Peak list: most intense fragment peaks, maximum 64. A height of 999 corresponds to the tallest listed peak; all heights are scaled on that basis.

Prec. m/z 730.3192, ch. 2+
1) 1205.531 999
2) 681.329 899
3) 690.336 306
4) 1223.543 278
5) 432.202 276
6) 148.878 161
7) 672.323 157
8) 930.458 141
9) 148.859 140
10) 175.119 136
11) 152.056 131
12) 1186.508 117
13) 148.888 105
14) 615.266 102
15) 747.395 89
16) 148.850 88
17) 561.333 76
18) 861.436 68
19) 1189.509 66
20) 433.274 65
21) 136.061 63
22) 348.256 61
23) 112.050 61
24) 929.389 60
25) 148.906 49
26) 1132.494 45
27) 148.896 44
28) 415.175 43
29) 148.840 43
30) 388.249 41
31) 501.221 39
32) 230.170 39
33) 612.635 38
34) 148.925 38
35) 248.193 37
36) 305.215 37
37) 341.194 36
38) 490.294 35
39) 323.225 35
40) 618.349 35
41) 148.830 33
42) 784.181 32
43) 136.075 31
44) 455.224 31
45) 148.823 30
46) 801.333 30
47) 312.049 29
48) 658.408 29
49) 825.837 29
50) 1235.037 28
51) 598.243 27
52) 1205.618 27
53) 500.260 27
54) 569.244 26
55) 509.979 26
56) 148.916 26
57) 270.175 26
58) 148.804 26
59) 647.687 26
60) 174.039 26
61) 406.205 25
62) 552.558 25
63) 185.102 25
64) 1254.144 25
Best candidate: [TMTpro]-QGAGENS[Phospho]PC[Carbamidomethyl]R, very high, 99%
PTMs: a TMTpro tag on the N-terminus, phosphorylation on S7 and carbamidomethylation on C9 | Chemical formula: C48[13C]7H92N17[15N]2O23PS | Share of listed intensity explained: 36% | Bond coverage: 8 of 9 | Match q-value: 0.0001 | Source protein: FAT atypical cadherin 1 (Fat1, A0A1L1SQU7) | Residues: 4561-4570 | Organism: Mus musculus | Order not shown by the fragments: P8-C9
Peaks accounted for: 175.119 is y1, 305.215 is tag ion, 415.175 is y3-NH3, 432.202 is y3, 433.274 is b1, 490.294 is b2, 501.221 is y4-H3PO4, 561.333 is b3, 615.266 is y5-H3PO4, 618.349 is b4, 681.329 is precursor-H3PO4++, 747.395 is b5, 801.333 is y7-H3PO4, 861.436 is b6, 929.389 is y9-H3PO4, 930.458 is b7-H3PO4

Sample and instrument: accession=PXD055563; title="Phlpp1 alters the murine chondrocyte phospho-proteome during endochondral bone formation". Sample origin: Mus musculus. Conditions of this sample: material: chondrocytes; extract: phosphopeptide enriched (Fe-NTA); fraction: 05. Peptides were generated by digestion with trypsin. These spectra were measured on Orbitrap Fusion Lumos.